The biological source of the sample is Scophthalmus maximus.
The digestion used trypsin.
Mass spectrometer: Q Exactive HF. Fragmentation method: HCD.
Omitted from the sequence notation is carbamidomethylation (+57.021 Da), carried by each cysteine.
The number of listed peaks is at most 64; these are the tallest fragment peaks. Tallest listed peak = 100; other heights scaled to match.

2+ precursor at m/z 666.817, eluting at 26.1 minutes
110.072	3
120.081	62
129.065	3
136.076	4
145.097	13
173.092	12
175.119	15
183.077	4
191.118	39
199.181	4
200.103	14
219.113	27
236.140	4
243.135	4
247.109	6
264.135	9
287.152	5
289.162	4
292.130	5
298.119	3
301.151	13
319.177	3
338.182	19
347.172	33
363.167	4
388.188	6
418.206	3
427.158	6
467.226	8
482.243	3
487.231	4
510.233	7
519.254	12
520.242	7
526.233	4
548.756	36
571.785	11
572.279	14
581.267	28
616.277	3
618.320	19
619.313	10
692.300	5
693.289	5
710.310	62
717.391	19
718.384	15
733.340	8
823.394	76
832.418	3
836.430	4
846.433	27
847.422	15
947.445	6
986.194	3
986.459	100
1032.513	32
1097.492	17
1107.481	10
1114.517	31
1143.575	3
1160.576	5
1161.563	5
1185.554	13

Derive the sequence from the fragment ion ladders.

The 2+ precursor at m/z 666.817 corresponds to a neutral mass of 1331.619 Da.

y ladder from the C-terminus, baseline water + proton = 19.018:
y1 175.119: +156.101 = R
y2 338.182: +163.063 = Y
y3 467.226: +129.044 = E
y4 581.267: +114.041 = N
y5 710.310: +129.043 = E
y6 823.394: +113.084 = L/I
y7 986.459: +163.065 = Y
y8 1114.517: +128.058 = Q
y9 1185.554: +71.037 = A
Delta mass, final y ion to intact peptide (MH+): 147.07 = F

b series, N-terminal residue first, counted from a proton (1.007):
b2 219.113: +218.106 = possibly A + F (order not shown)
b3 347.172: +128.059 = Q
b4 510.233: +163.061 = Y

Match: FAQYLENEYR, calculated mass 1331.615 Da. The steps do not tell L from I, so the letters chosen there are not shown by the ladders.

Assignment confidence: 99%
Marked peaks:
| m/z | ion |
|---|---|
| 986.459 | y7 |
| 823.394 | y6 |
| 710.310 | y5 |
| 120.081 | F immonium |
| 191.118 | a2 |
| 548.756 | y8-H2O(2+) |
| 347.172 | b3 |
| 1114.517 | y8 |
| 581.267 | y4 |
| 219.113 | b2 |
| 338.182 | y2 |
| 1097.492 | y8-NH3 |
| 175.119 | y1 |
| 200.103 | int(AQ) |
| 1185.554 | y9 |
| 264.135 | int(QY-CO) |
| 467.226 | y3 |
| 520.242 | int(YLEN) |
| 510.233 | b4 |
| 692.300 | y5-H2O |
| 292.130 | int(QY) |
| 693.289 | y5-NH3 |
| 243.135 | int(LE) |
| 136.076 | Y immonium |
| 363.167 | int(AQY) |
| 482.243 | a4 |
| 319.177 | a3 |
Likely interfering peptide: TAQWEVVTENR/2 at m/z 666.83, with b2 173.092, y2 289.162, b3 301.151, y3 418.206, b4 487.231, y4 519.254, b5 616.277, y5 618.320, y6 717.391, y7 846.433, y8 1032.513, y9 1160.576